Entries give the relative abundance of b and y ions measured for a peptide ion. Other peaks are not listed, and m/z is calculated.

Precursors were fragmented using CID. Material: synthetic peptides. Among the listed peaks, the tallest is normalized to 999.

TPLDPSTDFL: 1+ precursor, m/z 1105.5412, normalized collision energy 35
427.219 80 b4
495.245 20 y4
524.271 10 b5
582.277 10 y5
611.304 50 b6
679.330 999 y6
712.351 70 b7
794.357 210 y7
827.378 569 b8
907.441 30 y8
974.447 609 b9
1004.494 90 y9

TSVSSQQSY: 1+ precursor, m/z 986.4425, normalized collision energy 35
375.187 30 b4
397.172 160 y3
462.219 30 b5
525.230 230 y4
590.278 410 b6
612.262 270 y5
699.294 579 y6
718.337 919 b7
798.363 599 y7
805.369 999 b8
885.395 10 y8

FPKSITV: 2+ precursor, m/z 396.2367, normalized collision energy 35
118.086 150 y1
219.134 280 y2
245.128 80 b2
322.703 370 y6^2
332.218 40 y3
337.697 460 b6^2
373.223 260 b3
460.255 10 b4
547.345 250 y5
573.340 300 b5
644.398 280 y6
674.387 999 b6